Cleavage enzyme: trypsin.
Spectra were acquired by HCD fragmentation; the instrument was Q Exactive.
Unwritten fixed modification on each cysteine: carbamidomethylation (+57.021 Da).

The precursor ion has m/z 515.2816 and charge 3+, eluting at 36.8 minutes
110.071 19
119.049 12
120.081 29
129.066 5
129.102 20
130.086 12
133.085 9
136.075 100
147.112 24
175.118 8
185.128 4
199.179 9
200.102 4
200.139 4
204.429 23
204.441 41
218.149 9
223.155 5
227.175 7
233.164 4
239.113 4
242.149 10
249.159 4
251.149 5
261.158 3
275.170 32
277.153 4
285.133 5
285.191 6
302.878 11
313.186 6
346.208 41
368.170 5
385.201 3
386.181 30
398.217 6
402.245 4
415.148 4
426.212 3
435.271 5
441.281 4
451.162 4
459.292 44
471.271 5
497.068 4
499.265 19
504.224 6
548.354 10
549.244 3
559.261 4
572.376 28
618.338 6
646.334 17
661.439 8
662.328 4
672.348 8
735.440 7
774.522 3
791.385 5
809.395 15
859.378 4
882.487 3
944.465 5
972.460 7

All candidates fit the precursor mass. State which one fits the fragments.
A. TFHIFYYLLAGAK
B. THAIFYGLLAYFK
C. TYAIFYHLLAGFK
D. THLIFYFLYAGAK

It's A: TFHIFYYLLAGAK. Compare the matched b and y ions: 12 for A, 2 for B, 1 for C and 5 for D.

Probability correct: 0.99
Ion assignments: 110.071: imm H, 120.081: imm F, 129.066: AG internal, 129.102: y1-H2O, 130.086: y1-NH3, 136.075: imm Y, 147.112: y1, 185.128: LA internal, 199.179: LL-CO internal, 200.102: AGA internal, 200.139: y2-H2O, 218.149: y2, 223.155: HI-CO internal, 227.175: LL internal, 233.164: IF-CO internal, 242.149: LAG internal, 249.159: YL-CO internal, 251.149: HI internal, 261.158: IF internal, 275.170: y3, 277.153: YL internal, 285.133: FH internal, 313.186: LAGA internal, 346.208: y4, 368.170: b3-H2O, 386.181: b3, 398.217: FHI internal, 459.292: y5, 471.271: a4, 499.265: b4, 572.376: y6, 618.338: a5, 646.334: b5, 735.440: y7, 791.385: b6-H2O, 809.395: b6, 944.465: a7, 972.460: b7